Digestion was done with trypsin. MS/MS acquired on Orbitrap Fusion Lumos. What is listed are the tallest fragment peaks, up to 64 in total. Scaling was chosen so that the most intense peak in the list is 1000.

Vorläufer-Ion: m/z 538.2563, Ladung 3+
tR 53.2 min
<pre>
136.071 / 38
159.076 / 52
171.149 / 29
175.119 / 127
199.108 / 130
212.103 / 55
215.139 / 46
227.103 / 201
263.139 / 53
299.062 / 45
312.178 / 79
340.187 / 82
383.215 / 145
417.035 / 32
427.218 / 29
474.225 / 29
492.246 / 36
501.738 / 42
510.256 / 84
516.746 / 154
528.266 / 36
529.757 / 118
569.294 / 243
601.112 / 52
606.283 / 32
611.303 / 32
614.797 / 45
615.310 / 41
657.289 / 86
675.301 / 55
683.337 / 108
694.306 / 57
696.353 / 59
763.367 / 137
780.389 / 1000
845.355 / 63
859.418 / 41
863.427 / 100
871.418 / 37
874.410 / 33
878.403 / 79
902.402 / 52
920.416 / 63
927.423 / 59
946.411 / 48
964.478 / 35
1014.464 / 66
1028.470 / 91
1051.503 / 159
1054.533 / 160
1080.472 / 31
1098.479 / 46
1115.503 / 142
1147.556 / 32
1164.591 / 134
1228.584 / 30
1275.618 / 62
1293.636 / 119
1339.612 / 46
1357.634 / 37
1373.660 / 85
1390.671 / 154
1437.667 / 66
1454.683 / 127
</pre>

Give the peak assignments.
159.076 [b2]; 175.119 [y1]; 199.108 [internal PE-28]; 212.103 [internal PN]; 227.103 [internal PE]; 312.178 [y2]; 340.187 [internal PEL]; 383.215 [y3]; 427.218 [internal SPEL]; 528.266 [internal PELST]; 569.294 [y4]; 606.283 [y10-17^2]; 614.797 [y10^2]; 675.301 [internal PELSTM[+15.9949]]; 683.337 [y5]; 763.367 [y6-17]; 780.389 [y6]; 863.427 [y7-64]; 927.423 [y7]; 964.478 [y8-64]; 1028.470 [y8]; 1051.503 [y9-64]; 1098.479 [y9-17]; 1115.503 [y9]; 1164.591 [y10-64]; 1228.584 [y10]; 1293.636 [y11-64]; 1339.612 [y11-18]; 1357.634 [y11]; 1437.667 [y12-17]; 1454.683 [y12]

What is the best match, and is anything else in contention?
ASPELSTM[+15.9949]PNWAHR, almost certain, 99%

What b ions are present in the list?
b2.

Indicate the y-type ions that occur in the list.
y1, y2, y3, y4, y5, y6, y7, y8, y9, y10, y11 and y12.

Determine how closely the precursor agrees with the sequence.
Since the calculated m/z is 538.2561, the error works out to +0.4 ppm.